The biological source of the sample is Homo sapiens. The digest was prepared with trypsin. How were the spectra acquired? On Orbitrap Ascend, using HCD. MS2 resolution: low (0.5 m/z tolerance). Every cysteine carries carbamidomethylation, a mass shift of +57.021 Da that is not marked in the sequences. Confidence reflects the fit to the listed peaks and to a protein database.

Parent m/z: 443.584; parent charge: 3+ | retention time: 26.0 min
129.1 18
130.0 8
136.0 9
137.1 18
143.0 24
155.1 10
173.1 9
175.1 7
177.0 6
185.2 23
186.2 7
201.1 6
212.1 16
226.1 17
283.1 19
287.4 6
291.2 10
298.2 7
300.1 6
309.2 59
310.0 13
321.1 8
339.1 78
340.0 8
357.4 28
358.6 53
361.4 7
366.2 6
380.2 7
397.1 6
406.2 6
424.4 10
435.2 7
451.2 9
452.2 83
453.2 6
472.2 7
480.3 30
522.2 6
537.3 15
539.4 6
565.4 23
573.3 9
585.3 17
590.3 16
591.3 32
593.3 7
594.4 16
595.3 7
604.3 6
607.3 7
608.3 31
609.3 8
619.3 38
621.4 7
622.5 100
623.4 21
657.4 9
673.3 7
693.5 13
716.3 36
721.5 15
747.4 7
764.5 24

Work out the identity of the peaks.
155.1: y(1) +K(+8.01); 212.1: y(2) +G; 309.2: y(3) +P; 480.3: y(5) +GN; 608.3: y(6) +Q; 764.5: y(8) +GV; 339.1: b(3) +R(+10.01)GD; 452.2: b(4) +I; 565.4: b(5) +I; 283.1: b(5)++; 622.5: b(6) +G; 721.5: b(7) +V; 361.4: b(7)++; 291.2: y(3)-H2O; 406.2: y(4)-NH3; 747.4: y(8)-NH3; 321.1: b(3)-H2O; 604.3: b(6)-H2O; 537.3: a(5); 453.2: b(4) isotope; 609.3: y(6) isotope; 623.4: b(6) isotope

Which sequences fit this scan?
1) R(+10.01)GDIIGVQGNPGK(+8.01)	0.99

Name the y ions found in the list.
y1, y2, y3, y5, y6 and y8.

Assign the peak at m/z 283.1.
Identity of m/z 283.1: b(5)++ - the first 5 residues (RGDII), charge 2+.

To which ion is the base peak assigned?
The peak at m/z 622.5 is the ion b(6), which here means the first 6 residues (RGDIIG), charge 1+.